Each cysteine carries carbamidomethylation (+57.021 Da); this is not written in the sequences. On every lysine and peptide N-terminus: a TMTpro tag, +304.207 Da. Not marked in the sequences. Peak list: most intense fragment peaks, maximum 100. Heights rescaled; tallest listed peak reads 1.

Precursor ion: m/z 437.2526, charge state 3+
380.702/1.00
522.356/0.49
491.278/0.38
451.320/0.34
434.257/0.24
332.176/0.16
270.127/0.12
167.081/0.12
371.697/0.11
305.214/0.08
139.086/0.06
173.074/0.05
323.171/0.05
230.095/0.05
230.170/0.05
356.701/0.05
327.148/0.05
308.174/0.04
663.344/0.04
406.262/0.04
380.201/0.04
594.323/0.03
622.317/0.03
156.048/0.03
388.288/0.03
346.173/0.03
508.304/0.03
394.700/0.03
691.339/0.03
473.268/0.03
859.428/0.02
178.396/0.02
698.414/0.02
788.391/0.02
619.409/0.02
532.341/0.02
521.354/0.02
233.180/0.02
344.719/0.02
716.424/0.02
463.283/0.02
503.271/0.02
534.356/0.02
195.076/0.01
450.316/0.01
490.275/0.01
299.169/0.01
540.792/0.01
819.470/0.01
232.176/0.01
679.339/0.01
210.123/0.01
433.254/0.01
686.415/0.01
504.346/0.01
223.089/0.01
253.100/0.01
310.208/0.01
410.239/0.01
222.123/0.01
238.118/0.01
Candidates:
1) EGMS(-h2o)PAK, very likely
Modified residues: dehydration on S4
Monoisotopic mass: 1308.7357 Da
Error: +0.2 ppm
Intensity explained: 48%
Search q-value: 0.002
Stretches of unproven order: none
Interpreted peaks:
y(1)+ 451.320
y(2)+ 522.356
y(3)+ 619.409
y(3)++ 310.208
y(4)++ 344.719
y(5)+ 819.470
y(5)++ 410.239
b(1)+ 434.257
b(2)+ 491.278
b(3)+ 622.317
b(4)+ 691.339
b(5)+ 788.391
b(6)+ 859.428
y(2)-H2O+ 504.346
b(2)-H2O+ 473.268
a(1)+ 406.262
a(2)+ 463.283
a(3)+ 594.323
a(4)+ 663.344
int(S(-h2o)P-CO) 139.086
int(S(-h2o)P) 167.081
int(S(-h2o)PA) 238.118
whole tag 305.214

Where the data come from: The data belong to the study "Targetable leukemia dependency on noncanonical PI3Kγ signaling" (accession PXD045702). Organism(s): Homo sapiens. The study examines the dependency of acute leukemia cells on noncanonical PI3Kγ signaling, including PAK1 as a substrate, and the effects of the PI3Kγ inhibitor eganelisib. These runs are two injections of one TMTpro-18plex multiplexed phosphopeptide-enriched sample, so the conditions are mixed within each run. Sample conditions: extract: phosphopeptide enrichment (Fe-NTA). Protein digestion was performed with trypsin. Fragmentation was carried out by HCD, with Orbitrap Fusion Lumos as the instrument.